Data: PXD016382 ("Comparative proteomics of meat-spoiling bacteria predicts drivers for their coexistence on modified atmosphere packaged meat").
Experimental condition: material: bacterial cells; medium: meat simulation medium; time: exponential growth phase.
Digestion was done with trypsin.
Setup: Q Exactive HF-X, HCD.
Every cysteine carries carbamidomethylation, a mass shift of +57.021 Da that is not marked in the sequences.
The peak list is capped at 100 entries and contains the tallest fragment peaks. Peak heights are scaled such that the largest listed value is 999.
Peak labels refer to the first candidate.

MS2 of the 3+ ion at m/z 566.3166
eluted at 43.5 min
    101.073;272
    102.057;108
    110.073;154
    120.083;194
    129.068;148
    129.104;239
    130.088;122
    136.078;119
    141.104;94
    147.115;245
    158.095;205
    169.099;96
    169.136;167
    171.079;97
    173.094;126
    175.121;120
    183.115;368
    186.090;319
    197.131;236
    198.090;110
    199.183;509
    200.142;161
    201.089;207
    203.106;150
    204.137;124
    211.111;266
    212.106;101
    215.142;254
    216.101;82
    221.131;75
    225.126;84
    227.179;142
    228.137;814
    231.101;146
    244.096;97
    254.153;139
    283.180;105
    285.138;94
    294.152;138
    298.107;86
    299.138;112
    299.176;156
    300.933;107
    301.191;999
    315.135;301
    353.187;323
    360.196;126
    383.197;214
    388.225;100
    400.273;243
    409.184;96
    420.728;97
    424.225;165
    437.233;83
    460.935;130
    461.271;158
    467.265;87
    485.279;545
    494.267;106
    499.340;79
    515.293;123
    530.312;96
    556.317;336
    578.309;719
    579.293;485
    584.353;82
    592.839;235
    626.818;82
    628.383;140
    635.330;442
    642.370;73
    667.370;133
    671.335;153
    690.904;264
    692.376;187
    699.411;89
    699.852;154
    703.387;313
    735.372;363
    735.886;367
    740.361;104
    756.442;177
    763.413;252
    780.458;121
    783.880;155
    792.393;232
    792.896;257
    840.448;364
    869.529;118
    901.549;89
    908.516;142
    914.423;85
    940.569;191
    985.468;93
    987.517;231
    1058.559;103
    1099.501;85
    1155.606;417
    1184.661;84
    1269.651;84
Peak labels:
175.121	y1+
530.312	y4+
667.370	y5+
780.458	y6+
908.516	y7+
1184.661	y9+
592.839	y9++
642.370	y10++
690.904	y11++
129.068	b2+
216.101	b3+
158.095	y1-NH3+
198.090	b3-H2O+
299.138	b4-H2O+
101.073	a2+
110.073	imm(H)
136.078	imm(Y)
Match: GASTPVYIQIHNQIR (90%)
Modifications: none
Formula: C75H121N23O22
Calculated mass: 1695.9057 Da
Bonds covered: 10 of 14
Order not shown by the fragments: G1-A2, Y7-I8, N12-I14
Probably co-isolated: INAENPAFHFAPSPGK/3 at m/z 566.29, with y1+ 147.115, y2+ 204.137, b2+ 228.137, b3+ 299.176, y3+ 301.191, y4+ 388.225, y5+ 485.279, y6+ 556.317, y7+ 703.387, y8+ 840.448, y9+ 987.517, y10+ 1058.559, y11+ 1155.606, y12+ 1269.651